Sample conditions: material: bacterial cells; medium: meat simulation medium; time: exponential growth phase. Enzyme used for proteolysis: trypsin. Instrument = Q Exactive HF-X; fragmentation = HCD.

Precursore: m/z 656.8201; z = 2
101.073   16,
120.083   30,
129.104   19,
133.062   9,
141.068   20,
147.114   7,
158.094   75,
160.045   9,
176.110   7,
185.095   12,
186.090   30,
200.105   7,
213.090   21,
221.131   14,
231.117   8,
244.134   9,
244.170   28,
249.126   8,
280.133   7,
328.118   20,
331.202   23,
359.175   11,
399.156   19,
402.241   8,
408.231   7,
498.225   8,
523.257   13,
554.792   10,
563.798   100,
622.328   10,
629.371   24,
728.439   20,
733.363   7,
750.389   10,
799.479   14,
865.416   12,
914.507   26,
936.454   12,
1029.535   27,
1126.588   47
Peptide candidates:
#1 FTQADGAVDKFN [99%]
Molecular formula: C58H85N15O20; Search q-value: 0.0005; Measured neutral mass: 1311.626 Da; Termini: one end was not made by the enzyme
Peak identities: 101.07 Imm-Q, 120.08 Imm-F, 133.06 y1, 221.13 a2, 231.12 b2-H2O, 249.13 b2, 280.13 y2, 359.18 b3-H2O, 408.23 y3, 523.26 y4, 622.33 y5, 733.36 y7-NH3, 750.39 y7, 865.42 y8, 936.45 y9